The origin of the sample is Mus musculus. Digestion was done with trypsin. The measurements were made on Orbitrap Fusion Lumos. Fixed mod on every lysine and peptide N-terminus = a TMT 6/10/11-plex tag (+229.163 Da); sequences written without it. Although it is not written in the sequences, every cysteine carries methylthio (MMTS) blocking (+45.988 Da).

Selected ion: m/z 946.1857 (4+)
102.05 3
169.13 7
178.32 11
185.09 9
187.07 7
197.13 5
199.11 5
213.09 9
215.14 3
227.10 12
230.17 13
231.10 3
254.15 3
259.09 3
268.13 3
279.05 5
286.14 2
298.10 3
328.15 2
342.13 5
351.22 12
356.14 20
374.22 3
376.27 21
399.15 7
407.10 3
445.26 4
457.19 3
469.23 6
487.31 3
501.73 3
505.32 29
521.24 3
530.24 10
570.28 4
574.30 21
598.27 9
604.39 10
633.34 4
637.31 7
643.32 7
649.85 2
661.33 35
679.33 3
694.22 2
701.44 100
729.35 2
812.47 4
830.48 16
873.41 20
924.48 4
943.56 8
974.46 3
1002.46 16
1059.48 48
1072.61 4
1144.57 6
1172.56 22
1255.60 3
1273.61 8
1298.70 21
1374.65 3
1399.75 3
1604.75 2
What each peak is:
376.27	y(1) +K
505.32	y(2) +E
604.39	y(3) +V
701.44	y(4) +P
351.22	y(4)++
830.48	y(5) +E
943.56	y(6) +L
1072.61	y(7) +E
1298.70	y(9) +PE
649.85	y(9)++
1399.75	y(10) +T
374.22	b(2) +GS
445.26	b(3) +A
574.30	b(4) +E
661.33	b(5) +S
873.41	b(7) +PD
1002.46	b(8) +E
1059.48	b(9) +G
1172.56	b(10) +I
1273.61	b(11) +T
1374.65	b(12) +T
1604.75	b(14) +TE
487.31	y(2)-H2O
812.47	y(5)-H2O
643.32	b(5)-H2O
1255.60	b(11)-H2O
633.34	a(5)
974.46	a(8)
1144.57	a(10)
169.13	PV-CO internal
185.09	SP internal
187.07	EG internal
197.13	PV internal
199.11	TP internal
213.09	PD internal
215.14	IT internal
227.10	PE internal
231.10	TE internal
259.09	EE internal
279.05	EC internal
328.15	TPE internal
342.13	PDE internal
356.14	PEE internal
399.15	PDEG internal
407.10	CEQ internal
457.19	TPEE internal
469.23	PEEL internal
598.27	PEELE internal
102.05	immonium E
230.17	cleaved tag
What it could be:
1) GSAESPDEGITTTEGEGECEQTPEELEPVEK	very high
Mods: only the fixed ones
Error: +0.4 ppm
Bonds covered: 20 of 30
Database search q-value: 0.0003
Protein match: Microtubule-associated protein 1B (Map1b, P14873)
Measured neutral mass: 3780.714 Da
Residues whose order the peaks leave open: G1-S2, P6-D7, T13-E14, G15-Q21, P23-E24